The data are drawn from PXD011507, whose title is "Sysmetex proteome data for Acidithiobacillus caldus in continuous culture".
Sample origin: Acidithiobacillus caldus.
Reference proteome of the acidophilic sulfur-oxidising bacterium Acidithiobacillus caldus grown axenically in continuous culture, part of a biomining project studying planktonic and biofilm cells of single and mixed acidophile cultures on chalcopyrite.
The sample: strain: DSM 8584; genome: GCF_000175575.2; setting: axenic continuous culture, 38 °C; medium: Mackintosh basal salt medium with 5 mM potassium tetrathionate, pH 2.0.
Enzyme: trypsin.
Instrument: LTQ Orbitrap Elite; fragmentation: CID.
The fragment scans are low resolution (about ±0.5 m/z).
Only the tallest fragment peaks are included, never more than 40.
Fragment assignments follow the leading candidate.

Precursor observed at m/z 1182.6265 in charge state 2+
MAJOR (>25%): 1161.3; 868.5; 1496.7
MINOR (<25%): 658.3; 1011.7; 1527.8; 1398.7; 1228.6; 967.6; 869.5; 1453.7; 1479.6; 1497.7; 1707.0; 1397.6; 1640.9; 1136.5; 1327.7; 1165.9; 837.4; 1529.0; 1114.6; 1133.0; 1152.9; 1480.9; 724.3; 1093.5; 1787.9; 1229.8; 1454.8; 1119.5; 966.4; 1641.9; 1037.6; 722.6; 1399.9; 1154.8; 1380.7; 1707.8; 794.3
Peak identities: 658.3 is y6 | 724.3 is b7 | 837.4 is b8 | 868.5 is y8 | 869.5 is y8 iso1 | 966.4 is b9 | 967.6 is y9 | 1011.7 is y18(2+) | 1037.6 is b10 | 1114.6 is y10 | 1119.5 is b11-NH3 | 1136.5 is b11 | 1228.6 is y11 | 1229.8 is y11 iso1 | 1327.7 is y12 | 1380.7 is b13-NH3 | 1397.6 is b13 | 1398.7 is y13 | 1399.9 is y13 iso1 | 1479.6 is b14-NH3 | 1496.7 is b14 | 1497.7 is b14 iso1 | 1527.8 is y14 | 1529.0 is y14 iso1 | 1640.9 is y15 | 1641.9 is y15 iso1 | 1707.0 is b16 | 1707.8 is b16 iso1 | 1787.9 is y16
Sequence: (carb)-GGNAPHFIEAVNFVPLPESVVK (moderate, 80%)